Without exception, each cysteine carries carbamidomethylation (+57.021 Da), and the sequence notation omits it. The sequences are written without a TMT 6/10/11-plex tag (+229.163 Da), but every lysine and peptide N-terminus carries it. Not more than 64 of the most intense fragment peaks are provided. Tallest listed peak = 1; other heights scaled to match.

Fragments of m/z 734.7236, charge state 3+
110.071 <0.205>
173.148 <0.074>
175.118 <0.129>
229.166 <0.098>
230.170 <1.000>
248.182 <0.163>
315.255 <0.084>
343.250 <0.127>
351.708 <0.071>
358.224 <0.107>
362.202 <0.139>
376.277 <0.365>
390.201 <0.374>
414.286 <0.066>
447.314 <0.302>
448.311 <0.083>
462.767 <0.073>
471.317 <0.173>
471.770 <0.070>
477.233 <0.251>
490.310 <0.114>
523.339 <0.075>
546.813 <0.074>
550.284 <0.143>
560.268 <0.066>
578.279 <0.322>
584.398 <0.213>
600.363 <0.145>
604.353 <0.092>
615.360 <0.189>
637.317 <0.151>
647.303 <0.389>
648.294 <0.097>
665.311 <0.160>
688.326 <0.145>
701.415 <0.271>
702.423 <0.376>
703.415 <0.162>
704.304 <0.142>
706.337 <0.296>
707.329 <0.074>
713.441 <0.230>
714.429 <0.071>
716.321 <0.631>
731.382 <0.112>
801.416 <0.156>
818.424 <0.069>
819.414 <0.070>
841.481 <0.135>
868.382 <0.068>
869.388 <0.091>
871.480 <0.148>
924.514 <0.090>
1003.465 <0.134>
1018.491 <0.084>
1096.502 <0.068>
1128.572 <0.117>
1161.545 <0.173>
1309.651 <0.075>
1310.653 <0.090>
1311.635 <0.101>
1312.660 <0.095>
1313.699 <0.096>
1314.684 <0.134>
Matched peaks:
- whole tag, 230.170
- b4, 713.441
- b3, 584.398
- y5, 615.360
- b2, 471.317
- y11, 1161.545
- y7, 801.416
- b5, 841.481
- y9, 1003.465
- y1, 175.118
- b1, 358.224
- b6-18, 924.514
Peptide: QLLEQTVSASDADQQALR (99%)
Formula: C89[13C]4H157N26[15N]O34; Monoisotopic mass: 2201.1491 Da; Mass error: -0.0 ppm; Bond coverage: 10 of 17; Protein: Inter-alpha-trypsin inhibitor heavy chain H4 (ITIH4, Q14624); Protein positions: 555-572; Protein's organism: Homo sapiens; Precursor neutral mass: 2201.149 Da; Termini: one end was not made by the enzyme; Stretches of unproven order: T6-V7, S8-A9, S10-D11, A12-D13, Q14-L17

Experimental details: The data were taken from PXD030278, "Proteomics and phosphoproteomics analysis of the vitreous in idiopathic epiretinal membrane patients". Material from Homo sapiens was analysed. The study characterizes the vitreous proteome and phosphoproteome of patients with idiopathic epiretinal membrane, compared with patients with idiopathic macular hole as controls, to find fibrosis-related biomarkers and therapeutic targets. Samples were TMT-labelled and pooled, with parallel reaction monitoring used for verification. Experimental condition: material: vitreous humor. Protease for the digest: trypsin. Acquisition: HCD on Orbitrap Exploris 480.